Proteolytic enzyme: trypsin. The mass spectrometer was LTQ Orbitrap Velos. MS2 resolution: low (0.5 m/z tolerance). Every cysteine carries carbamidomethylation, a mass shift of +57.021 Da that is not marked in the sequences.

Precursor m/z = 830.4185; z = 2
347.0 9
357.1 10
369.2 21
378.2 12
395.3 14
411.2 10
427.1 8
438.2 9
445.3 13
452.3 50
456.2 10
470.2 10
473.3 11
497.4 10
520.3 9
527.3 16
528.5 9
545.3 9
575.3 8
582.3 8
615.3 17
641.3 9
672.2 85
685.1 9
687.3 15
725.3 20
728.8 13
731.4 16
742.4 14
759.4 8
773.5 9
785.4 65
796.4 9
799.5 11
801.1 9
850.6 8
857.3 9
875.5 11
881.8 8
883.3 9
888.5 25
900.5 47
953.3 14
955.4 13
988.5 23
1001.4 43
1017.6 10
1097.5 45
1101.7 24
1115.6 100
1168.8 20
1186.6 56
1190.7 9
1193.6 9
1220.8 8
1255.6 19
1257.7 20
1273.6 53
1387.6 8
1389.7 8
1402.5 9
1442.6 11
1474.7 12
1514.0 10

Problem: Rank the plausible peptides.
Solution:
#1 VSSLSANTDIGYYAAK | 99%

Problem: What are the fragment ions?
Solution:
369.2 b4-H2O
452.3 y4
456.2 b5-H2O
527.3 b6-H2O
545.3 b6
615.3 y5
641.3 b7-H2O
672.2 y6
742.4 b8-H2O
785.4 y7
875.5 b9
900.5 y8
988.5 b10
1001.4 y9
1115.6 y10
1186.6 y11
1255.6 y12-H2O
1273.6 y12
1442.6 b14